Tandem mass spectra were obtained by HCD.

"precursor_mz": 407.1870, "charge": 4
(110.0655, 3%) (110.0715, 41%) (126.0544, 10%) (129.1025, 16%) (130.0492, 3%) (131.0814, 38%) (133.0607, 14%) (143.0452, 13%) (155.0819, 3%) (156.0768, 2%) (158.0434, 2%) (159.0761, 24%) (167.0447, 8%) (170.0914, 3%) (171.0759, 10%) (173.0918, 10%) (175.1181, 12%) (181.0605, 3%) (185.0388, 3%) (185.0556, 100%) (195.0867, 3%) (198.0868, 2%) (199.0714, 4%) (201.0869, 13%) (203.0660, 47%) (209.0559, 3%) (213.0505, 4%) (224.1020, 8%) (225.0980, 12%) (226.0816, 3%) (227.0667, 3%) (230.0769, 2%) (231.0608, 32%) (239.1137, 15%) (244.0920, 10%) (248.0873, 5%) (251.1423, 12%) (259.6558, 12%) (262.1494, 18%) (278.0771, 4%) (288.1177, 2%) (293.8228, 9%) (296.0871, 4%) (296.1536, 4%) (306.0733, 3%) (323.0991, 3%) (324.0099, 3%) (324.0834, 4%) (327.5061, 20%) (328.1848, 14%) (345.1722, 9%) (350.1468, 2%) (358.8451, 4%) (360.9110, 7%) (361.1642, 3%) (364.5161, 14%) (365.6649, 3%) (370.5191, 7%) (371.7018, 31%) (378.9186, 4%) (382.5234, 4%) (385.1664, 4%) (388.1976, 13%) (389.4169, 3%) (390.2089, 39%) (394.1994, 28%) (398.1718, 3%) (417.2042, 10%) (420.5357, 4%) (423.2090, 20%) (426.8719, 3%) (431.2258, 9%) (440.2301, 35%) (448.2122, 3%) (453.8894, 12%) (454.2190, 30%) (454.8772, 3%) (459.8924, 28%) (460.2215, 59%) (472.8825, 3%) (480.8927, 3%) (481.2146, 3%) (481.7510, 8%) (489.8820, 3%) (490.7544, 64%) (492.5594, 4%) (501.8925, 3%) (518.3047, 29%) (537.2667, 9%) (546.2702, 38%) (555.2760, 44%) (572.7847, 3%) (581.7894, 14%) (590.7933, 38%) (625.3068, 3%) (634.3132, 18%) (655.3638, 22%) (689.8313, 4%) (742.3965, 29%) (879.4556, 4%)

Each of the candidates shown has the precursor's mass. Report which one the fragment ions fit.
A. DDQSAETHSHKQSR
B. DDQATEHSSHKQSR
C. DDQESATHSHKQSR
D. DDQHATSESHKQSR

Candidate A. Matched b and y ion counts: 21 for A, 12 for B, 17 for C and 12 for D.

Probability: 99%
Fragment assignments: imm. H = 110.0715, internal-SA-CO = 131.0814, internal-SA = 159.0761, internal-AE-CO = 173.0918, y1 = 175.1181, internal-AE = 201.0869, a2 = 203.0660, b2-H2O = 213.0505, internal-HS = 225.0980, b2 = 231.0608, internal-TH = 239.1137, internal-DQ = 244.0920, y4-NH3++ = 251.1423, y4++ = 259.6558, y2 = 262.1494, internal-SAE = 288.1177, y7+++ = 293.8228, y8+++ = 327.5061, y5++ = 328.1848, y9+++ = 370.5191, y6++ = 371.7018, y3 = 390.2089, y10+++ = 394.1994, y11+++ = 423.2090, y7-H2O++ = 431.2258, y7++ = 440.2301, y8-H2O++ = 481.7510, y8++ = 490.7544, y4 = 518.3047, y9-H2O++ = 546.2702, y9++ = 555.2760, y10-H2O++ = 581.7894, y10++ = 590.7933, y11-H2O++ = 625.3068, y11++ = 634.3132, y5 = 655.3638, y12-NH3++ = 689.8313, y6 = 742.3965, y7 = 879.4556